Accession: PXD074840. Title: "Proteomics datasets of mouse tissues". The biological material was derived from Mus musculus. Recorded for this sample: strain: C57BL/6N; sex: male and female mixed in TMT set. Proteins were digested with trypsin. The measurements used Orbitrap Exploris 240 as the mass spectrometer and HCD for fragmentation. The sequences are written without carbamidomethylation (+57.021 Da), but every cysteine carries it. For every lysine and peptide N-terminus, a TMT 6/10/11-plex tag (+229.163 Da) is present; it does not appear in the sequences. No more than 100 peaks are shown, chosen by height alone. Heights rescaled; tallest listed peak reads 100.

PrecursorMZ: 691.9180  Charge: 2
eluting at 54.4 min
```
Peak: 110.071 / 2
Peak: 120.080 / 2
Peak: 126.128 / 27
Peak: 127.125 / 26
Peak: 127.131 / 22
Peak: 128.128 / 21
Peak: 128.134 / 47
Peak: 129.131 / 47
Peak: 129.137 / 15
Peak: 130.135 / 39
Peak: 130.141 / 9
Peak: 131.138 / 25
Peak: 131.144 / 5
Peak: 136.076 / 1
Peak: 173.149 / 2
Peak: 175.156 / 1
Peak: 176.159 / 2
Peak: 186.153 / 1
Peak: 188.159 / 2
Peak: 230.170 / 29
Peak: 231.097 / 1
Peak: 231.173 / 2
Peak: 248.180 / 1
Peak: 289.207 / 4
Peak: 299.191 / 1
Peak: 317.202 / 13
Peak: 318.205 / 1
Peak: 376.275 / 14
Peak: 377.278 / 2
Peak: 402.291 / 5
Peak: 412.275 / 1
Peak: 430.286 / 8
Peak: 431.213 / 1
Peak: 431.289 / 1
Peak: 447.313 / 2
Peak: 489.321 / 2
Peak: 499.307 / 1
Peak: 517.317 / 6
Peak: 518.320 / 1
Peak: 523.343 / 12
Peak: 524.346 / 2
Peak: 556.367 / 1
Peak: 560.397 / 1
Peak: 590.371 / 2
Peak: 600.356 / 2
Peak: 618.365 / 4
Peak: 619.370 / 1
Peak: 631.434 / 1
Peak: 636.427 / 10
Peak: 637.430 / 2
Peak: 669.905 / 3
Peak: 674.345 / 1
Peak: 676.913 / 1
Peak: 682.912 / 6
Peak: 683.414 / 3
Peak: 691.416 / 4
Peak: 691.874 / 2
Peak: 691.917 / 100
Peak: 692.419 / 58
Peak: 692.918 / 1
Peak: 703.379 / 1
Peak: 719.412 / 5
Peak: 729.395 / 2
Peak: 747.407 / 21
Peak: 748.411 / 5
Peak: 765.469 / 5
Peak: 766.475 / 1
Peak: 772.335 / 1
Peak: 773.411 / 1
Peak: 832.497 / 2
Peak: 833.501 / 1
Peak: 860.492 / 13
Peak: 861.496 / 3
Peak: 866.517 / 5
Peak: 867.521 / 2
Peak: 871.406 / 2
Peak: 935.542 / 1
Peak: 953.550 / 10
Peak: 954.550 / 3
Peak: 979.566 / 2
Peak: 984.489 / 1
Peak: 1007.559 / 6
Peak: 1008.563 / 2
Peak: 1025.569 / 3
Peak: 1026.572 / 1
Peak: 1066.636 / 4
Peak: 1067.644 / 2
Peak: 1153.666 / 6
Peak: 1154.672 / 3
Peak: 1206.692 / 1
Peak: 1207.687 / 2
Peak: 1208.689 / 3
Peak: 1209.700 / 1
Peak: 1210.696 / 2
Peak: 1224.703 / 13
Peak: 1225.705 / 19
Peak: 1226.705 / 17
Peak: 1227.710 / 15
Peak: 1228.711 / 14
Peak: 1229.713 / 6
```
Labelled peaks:
mz,ion
376.275,y1 +K
523.343,y2 +F
636.427,y3 +L
765.469,y4 +E
866.517,y5 +T
953.550,y6 +S
1066.636,y7 +L
317.202,b1 +S
430.286,b2 +L
517.317,b3 +S
618.365,b4 +T
747.407,b5 +E
860.492,b6 +L
1007.559,b7 +F
935.542,y6-H2O
412.275,b2-H2O
499.307,b3-H2O
600.356,b4-H2O
729.395,b5-H2O
289.207,a1
402.291,a2
489.321,a3
590.371,a4
719.412,a5
832.497,a6
979.566,a7
682.912,p-H2O^2
691.917,p^2
231.097,int(TE)
431.213,int(LSTE)
120.080,imm(F)
230.170,cleaved tag
126.128,reporter
127.125,reporter
127.131,reporter
128.128,reporter
128.134,reporter
129.131,reporter
129.137,reporter
130.135,reporter
130.141,reporter
131.138,reporter
131.144,reporter
231.173,cleaved tag iso1
318.205,b1 iso1
377.278,y1 iso1
431.289,b2 iso1
518.320,b3 iso1
524.346,y2 iso1
619.370,b4 iso1
637.430,y3 iso1
683.414,p-H2O^2 iso1
692.419,p^2 iso1
692.918,p^2 iso2
748.411,b5 iso1
766.475,y4 iso1
833.501,a6 iso1
861.496,b6 iso1
867.521,y5 iso1
954.550,y6 iso1
1008.563,b7 iso1
1067.644,y7 iso1
Proposed peptide: SLSTELFK (confidence 0.50); alternatively SLSTEIFK (confidence 0.50)